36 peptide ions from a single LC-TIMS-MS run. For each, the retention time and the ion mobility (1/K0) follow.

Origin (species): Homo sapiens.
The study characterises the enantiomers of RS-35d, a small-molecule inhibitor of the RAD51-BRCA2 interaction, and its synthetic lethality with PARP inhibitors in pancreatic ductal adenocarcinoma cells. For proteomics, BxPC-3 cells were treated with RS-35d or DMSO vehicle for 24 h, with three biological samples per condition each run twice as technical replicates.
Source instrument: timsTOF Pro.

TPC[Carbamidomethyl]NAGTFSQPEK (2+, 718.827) RT 18.2 min; 1/K0 = 0.991
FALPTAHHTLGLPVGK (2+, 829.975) RT 32.8 min; 1/K0 = 1.118
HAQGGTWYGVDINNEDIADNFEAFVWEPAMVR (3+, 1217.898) RT 58.2 min; 1/K0 = 1.097
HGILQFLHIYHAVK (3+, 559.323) RT 34.8 min; 1/K0 = 0.887
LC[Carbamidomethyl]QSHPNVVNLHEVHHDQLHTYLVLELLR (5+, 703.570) RT 39.0 min; 1/K0 = 1.007
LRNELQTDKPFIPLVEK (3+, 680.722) RT 34.2 min; 1/K0 = 0.936
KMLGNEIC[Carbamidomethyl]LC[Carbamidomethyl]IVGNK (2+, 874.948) RT 35.4 min; 1/K0 = 1.109
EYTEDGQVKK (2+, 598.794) RT 7.8 min; 1/K0 = 0.885
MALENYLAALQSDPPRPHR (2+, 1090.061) RT 39.9 min; 1/K0 = 1.294
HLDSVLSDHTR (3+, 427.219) RT 17.2 min; 1/K0 = 0.773
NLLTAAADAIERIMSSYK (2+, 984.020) RT 47.3 min; 1/K0 = 1.257
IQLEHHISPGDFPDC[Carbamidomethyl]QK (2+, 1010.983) RT 26.6 min; 1/K0 = 1.191
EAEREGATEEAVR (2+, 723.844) RT 12.8 min; 1/K0 = 0.970
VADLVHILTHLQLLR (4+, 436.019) RT 52.5 min; 1/K0 = 0.834
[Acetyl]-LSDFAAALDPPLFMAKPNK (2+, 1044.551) RT 45.6 min; 1/K0 = 1.262
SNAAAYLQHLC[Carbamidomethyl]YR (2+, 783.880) RT 30.4 min; 1/K0 = 1.092
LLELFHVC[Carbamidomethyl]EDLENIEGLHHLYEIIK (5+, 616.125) RT 54.8 min; 1/K0 = 0.942
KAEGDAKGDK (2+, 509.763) RT 3.4 min; 1/K0 = 0.817
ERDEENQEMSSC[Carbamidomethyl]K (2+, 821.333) RT 7.7 min; 1/K0 = 1.000
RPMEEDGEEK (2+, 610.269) RT 10.7 min; 1/K0 = 0.936
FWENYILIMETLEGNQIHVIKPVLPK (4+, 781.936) RT 57.7 min; 1/K0 = 1.050
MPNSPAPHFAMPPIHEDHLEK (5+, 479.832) RT 30.4 min; 1/K0 = 0.839
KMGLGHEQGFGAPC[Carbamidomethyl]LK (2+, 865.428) RT 24.8 min; 1/K0 = 1.099
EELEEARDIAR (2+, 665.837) RT 23.3 min; 1/K0 = 0.975
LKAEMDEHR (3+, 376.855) RT 7.7 min; 1/K0 = 0.705
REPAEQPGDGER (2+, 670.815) RT 10.9 min; 1/K0 = 0.954
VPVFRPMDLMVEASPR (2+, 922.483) RT 43.5 min; 1/K0 = 1.114
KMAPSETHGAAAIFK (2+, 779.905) RT 19.7 min; 1/K0 = 1.033
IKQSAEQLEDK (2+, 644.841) RT 13.5 min; 1/K0 = 0.940
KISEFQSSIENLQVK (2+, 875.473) RT 32.8 min; 1/K0 = 1.108
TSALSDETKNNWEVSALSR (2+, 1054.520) RT 32.2 min; 1/K0 = 1.192
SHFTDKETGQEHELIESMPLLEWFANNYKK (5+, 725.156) RT 49.5 min; 1/K0 = 1.005
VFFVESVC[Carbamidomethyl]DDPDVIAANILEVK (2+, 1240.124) RT 58.4 min; 1/K0 = 1.303
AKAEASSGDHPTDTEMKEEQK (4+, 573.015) RT 7.7 min; 1/K0 = 0.865
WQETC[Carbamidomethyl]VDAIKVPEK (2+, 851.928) RT 29.4 min; 1/K0 = 1.093
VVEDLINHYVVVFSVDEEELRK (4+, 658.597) RT 49.8 min; 1/K0 = 0.943